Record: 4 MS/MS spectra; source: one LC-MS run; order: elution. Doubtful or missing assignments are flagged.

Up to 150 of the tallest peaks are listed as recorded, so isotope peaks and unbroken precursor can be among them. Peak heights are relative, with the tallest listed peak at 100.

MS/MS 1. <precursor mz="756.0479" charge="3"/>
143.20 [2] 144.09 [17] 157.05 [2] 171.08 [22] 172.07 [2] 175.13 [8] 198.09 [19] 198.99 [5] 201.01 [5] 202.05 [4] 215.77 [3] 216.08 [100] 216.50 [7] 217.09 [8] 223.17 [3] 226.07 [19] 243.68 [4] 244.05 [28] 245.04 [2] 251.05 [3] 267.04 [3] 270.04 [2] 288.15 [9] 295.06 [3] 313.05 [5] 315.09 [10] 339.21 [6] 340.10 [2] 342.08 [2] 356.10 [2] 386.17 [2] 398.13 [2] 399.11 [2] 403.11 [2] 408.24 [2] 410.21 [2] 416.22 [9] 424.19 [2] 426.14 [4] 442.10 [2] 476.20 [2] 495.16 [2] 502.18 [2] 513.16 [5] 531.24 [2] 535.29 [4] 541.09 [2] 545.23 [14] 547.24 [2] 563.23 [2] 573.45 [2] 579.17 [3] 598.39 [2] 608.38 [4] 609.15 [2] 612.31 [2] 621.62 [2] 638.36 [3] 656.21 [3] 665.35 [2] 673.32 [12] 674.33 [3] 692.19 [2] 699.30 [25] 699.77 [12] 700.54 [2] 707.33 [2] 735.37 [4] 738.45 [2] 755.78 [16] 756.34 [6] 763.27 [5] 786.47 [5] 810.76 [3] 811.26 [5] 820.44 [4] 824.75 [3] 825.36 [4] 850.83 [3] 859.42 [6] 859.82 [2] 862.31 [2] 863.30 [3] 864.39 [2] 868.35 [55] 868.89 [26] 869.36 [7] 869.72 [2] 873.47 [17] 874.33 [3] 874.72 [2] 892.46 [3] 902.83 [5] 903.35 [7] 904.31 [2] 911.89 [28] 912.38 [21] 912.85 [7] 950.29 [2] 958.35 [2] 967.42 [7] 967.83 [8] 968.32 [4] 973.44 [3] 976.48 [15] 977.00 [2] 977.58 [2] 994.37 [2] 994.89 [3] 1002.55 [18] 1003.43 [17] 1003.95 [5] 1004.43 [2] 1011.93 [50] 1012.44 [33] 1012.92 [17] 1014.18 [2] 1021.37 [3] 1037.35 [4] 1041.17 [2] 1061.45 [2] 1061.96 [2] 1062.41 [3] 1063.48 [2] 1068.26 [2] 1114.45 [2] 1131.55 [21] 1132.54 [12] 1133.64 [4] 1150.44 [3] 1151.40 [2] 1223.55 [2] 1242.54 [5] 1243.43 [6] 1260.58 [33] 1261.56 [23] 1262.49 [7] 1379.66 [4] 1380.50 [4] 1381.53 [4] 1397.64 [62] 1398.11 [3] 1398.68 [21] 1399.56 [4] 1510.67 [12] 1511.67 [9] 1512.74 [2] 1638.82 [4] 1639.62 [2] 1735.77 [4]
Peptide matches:
- [Carbamidomethyl]-SVAESPQLHEEESLKEQLR	0.65
Ions assigned: 157.05 -> y1-H2O | 175.13 -> y1 | 216.08 -> a2 | 226.07 -> b2-H2O | 244.05 -> b2 | 288.15 -> y2 | 315.09 -> b3 | 416.22 -> y3 | 426.14 -> b4-H2O | 513.16 -> b5-H2O | 531.24 -> b5 | 545.23 -> y4 | 673.32 -> y5 | 674.33 -> y5 13C | 699.30 -> y11++ | 786.47 -> y6 | 868.35 -> y14++ | 873.47 -> y7 | 874.33 -> y7 13C | 911.89 -> y15++ | 976.48 -> y16++ | 1002.55 -> y8 | 1011.93 -> y17++ | 1061.45 -> y18++ | 1131.55 -> y9 | 1132.54 -> y9 13C | 1260.58 -> y10 | 1261.56 -> y10 13C | 1379.66 -> y11-H2O | 1397.64 -> y11 | 1510.67 -> y12 | 1511.67 -> y12 13C | 1638.82 -> y13 | 1735.77 -> y14

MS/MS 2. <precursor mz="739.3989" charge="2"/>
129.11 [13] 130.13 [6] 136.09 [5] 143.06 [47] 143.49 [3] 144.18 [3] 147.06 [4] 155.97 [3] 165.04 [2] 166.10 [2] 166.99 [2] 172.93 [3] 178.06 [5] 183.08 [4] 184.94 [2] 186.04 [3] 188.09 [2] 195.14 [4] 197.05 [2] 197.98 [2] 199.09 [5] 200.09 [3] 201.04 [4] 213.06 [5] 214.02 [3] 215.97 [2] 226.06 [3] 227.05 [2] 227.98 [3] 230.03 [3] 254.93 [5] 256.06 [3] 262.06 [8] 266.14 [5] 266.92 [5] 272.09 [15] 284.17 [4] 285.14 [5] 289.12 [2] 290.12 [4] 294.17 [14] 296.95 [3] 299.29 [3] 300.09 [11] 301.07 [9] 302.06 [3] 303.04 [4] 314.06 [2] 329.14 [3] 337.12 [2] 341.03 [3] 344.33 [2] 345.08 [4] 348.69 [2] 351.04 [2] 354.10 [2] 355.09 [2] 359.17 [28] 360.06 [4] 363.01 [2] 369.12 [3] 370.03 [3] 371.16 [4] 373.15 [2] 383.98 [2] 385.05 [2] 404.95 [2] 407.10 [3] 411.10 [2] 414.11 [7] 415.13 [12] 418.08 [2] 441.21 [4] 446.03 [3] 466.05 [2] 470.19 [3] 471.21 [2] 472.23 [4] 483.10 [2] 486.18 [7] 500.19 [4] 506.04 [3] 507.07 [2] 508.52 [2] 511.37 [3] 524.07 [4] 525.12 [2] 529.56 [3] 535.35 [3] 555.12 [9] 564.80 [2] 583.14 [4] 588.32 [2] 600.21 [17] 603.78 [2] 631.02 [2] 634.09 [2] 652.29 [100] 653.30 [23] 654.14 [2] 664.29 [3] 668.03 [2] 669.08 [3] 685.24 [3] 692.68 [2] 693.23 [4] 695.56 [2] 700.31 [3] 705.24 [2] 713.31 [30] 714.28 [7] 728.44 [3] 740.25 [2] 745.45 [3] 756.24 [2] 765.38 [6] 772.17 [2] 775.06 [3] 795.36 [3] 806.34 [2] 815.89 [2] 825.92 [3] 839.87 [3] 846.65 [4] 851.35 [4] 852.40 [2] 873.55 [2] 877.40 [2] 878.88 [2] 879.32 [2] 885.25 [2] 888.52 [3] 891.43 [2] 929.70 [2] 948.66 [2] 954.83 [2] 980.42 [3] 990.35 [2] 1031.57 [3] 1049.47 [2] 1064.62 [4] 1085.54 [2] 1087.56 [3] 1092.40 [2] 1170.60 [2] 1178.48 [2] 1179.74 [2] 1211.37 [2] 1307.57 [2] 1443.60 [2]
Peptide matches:
- [Carbamidomethyl]-IEDANLIPPVPDK	0.35
- [Carbamidomethyl]-LEDANLIPPVPDK	0.35
I/L variants: identical fragment masses.
Ions assigned under the best match: 129.11 -> y1-H2O | 143.06 -> a1 | 147.06 -> y1 | 262.06 -> y2 | 272.09 -> a2 | 300.09 -> b2 | 359.17 -> y3 | 360.06 -> y3 13C | 415.13 -> b3 | 441.21 -> y4-NH3 | 486.18 -> b4 | 555.12 -> y5 | 583.14 -> b5-NH3 | 600.21 -> b5 | 652.29 -> y6 | 653.30 -> y6 13C | 713.31 -> b6 | 714.28 -> b6 13C | 765.38 -> y7

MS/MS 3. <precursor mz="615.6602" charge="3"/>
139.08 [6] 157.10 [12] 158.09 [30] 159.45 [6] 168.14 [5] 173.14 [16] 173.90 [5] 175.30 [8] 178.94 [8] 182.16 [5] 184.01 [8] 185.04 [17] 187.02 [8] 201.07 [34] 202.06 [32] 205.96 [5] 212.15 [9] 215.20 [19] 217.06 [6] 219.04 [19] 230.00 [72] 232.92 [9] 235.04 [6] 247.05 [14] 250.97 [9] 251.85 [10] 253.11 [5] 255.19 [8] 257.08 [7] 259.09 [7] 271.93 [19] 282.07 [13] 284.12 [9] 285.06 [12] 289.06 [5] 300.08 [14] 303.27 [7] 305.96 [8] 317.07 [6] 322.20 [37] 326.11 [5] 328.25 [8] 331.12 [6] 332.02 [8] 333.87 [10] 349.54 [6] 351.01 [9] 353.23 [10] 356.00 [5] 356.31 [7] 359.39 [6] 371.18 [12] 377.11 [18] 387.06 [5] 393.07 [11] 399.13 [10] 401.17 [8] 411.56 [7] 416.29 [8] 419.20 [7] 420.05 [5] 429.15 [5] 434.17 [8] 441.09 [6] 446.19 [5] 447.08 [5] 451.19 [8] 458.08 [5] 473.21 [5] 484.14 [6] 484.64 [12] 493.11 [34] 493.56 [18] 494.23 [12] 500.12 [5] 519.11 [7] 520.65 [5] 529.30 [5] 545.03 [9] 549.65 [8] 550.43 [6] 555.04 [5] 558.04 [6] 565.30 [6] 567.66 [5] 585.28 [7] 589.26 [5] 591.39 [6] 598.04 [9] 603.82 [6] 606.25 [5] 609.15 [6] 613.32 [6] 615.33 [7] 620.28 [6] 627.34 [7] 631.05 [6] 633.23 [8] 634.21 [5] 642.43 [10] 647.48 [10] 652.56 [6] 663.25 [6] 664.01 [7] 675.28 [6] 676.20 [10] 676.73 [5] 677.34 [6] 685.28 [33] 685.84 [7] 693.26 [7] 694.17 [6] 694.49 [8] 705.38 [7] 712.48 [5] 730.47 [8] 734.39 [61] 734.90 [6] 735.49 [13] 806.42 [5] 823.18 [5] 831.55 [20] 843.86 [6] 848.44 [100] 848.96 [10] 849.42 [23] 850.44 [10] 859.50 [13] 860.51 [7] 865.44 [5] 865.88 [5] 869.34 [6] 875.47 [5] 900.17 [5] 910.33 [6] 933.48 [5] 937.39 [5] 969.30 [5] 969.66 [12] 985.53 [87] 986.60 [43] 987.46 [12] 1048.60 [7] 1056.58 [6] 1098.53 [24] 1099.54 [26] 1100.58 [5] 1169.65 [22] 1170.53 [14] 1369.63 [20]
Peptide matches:
- [Carbamidomethyl]-GDFVSLALHNGLLEFR	0.60
- GD[Carbamidomethyl]FVSLALHNGLLEFR	0.10
The fragments leave the site open.
Ions assigned under the best match: 157.10 -> y1-H2O | 158.09 -> y1-NH3 | 230.00 -> b2 | 322.20 -> y2 | 377.11 -> b3 | 434.17 -> y3-NH3 | 451.19 -> y3 | 493.11 -> y8++ | 549.65 -> y9++ | 685.28 -> y12++ | 734.39 -> y6 | 734.90 -> y13++ | 848.44 -> y7 | 985.53 -> y8 | 986.60 -> y8 13C | 1098.53 -> y9 | 1169.65 -> y10 | 1170.53 -> y10 13C | 1369.63 -> y12

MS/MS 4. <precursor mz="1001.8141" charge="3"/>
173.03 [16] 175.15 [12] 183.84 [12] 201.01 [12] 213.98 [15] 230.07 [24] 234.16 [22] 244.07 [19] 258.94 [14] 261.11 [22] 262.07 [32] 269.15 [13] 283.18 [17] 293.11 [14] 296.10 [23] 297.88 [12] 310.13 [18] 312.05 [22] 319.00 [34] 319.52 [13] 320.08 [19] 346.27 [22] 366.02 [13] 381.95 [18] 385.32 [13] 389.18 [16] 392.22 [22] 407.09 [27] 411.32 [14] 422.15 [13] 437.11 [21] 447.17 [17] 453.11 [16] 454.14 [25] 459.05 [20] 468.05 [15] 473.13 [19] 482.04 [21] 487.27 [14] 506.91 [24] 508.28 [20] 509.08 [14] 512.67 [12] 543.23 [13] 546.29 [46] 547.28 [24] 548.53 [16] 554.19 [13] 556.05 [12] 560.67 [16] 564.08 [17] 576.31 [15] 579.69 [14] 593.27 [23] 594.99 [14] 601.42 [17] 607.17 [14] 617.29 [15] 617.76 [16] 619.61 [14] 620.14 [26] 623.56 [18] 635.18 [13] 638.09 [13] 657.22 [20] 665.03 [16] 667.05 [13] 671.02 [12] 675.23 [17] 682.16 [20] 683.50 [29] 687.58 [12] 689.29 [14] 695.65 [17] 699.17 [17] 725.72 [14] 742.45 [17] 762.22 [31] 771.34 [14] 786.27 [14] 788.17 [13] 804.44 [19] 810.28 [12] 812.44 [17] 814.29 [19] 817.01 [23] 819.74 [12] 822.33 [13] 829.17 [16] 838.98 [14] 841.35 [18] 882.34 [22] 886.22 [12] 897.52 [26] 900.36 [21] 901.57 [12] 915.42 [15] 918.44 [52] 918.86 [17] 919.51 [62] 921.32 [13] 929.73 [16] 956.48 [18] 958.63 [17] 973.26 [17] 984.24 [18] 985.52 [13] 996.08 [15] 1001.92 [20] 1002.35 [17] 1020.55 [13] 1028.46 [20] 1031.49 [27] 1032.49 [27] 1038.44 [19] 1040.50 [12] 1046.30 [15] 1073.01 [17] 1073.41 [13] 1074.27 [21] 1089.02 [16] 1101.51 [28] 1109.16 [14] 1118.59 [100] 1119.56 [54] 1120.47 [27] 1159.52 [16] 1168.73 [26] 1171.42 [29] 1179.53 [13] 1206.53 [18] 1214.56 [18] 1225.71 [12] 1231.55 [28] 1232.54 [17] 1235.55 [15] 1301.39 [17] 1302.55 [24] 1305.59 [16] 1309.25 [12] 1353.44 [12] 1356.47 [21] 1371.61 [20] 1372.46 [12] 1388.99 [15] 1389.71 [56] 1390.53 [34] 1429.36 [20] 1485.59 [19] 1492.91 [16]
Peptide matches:
- [Carbamidomethyl]-GFGYAEFEDLDSLLSALSLNEESLGNR	0.70
Ions assigned: 175.15 -> y1 | 234.16 -> a2 | 244.07 -> b2-H2O | 262.07 -> b2 | 319.00 -> b3 | 546.29 -> y5 | 804.44 -> y7 | 918.44 -> y8 | 1031.49 -> y9 | 1073.41 -> b9 | 1101.51 -> y10-NH3 | 1118.59 -> y10 | 1119.56 -> y10 13C | 1214.56 -> y11-NH3 | 1231.55 -> y11 | 1232.54 -> y11 13C | 1302.55 -> y12 | 1389.71 -> y13 | 1390.53 -> y13 13C

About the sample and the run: Protease used: trypsin. Tandem mass spectra were obtained by HCD. Fragment tolerance: 0.5 m/z.